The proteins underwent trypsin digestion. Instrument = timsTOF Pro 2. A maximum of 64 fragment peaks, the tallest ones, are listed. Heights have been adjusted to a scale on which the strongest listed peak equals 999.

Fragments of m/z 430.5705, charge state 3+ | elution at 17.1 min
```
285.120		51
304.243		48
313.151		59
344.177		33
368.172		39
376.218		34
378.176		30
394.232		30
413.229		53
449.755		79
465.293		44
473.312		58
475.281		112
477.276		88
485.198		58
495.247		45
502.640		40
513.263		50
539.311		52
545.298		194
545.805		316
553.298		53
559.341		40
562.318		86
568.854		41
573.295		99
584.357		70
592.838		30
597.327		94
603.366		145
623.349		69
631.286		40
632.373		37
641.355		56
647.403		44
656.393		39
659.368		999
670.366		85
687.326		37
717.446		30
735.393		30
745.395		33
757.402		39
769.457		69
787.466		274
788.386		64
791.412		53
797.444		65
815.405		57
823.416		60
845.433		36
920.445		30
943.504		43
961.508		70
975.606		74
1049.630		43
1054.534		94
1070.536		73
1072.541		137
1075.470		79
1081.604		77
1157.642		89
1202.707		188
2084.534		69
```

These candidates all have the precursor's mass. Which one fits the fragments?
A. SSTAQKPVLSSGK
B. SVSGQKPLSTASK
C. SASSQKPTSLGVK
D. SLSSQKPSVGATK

The answer is SLSSQKPSVGATK, option D.

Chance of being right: 99%
Explained peaks:
376.218	y4
475.281	y5 +V
562.318	y6 +S
659.368	y7 +P
787.466	y8 +K
394.232	y8(2+)
545.298	y11(2+) +SSQ
641.355	y7-18
769.457	y8-18
449.755	y9-17(2+)
592.838	y12-18(2+)
513.263	b11-17(2+)